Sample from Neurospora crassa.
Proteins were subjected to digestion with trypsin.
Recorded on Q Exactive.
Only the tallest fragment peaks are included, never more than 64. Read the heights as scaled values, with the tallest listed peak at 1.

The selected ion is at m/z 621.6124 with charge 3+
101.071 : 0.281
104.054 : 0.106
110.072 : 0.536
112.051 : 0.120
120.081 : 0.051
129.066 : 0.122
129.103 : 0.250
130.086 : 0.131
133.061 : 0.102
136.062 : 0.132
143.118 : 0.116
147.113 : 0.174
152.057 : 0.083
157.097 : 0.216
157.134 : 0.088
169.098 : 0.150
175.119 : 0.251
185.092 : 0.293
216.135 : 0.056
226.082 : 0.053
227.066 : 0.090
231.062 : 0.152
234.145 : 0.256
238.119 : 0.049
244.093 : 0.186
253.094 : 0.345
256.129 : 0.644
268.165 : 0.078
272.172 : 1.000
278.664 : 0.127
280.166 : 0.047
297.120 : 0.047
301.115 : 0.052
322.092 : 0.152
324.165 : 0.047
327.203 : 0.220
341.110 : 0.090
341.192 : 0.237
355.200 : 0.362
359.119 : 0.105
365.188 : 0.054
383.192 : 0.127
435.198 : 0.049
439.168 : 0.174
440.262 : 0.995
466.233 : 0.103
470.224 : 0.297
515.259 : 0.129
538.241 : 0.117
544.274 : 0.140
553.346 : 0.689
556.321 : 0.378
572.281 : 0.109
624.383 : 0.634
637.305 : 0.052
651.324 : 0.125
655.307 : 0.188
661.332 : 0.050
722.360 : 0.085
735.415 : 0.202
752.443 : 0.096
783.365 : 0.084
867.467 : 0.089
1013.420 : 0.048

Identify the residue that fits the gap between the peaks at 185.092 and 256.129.
The interval measures 71.037 and matches alanine (A), residue mass 71.037.

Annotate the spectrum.
272.172 -> y2+, 440.262 -> y4-H3PO4+, 553.346 -> y5-H3PO4+, 256.129 -> b3+, 624.383 -> y6-H3PO4+, 355.200 -> b4+, 470.224 -> b5+, 185.092 -> b2+, 101.071 -> imm Q, 175.119 -> y1+, 341.192 -> y3-H3PO4+, 327.203 -> a4+, 157.097 -> a2+, 655.307 -> b7+, 244.093 -> internal-QD, 439.168 -> y3+, 231.062 -> internal-DD, 169.098 -> internal-PA, 383.192 -> internal-PAVD, 651.324 -> y5+, 538.241 -> y4+, 359.119 -> internal-QDD, 752.443 -> y7-H3PO4+, 867.467 -> y8-H3PO4+, 722.360 -> y6+, 783.365 -> b8+, 268.165 -> internal-PAV, 301.115 -> internal-DGQ, 238.119 -> b3-H2O+, 1013.420 -> b10+

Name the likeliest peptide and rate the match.
SPAVDGQQDDQALVS[Phospho]PR - very high, 99%

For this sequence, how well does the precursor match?
Theoretical m/z 621.6142; mass error -2.9 ppm.

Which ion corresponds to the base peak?
m/z 272.172, ion y2+, the last 2 residues (PR), charge 1+.

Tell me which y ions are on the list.
y1, y2, y3, y4, y5 and y6.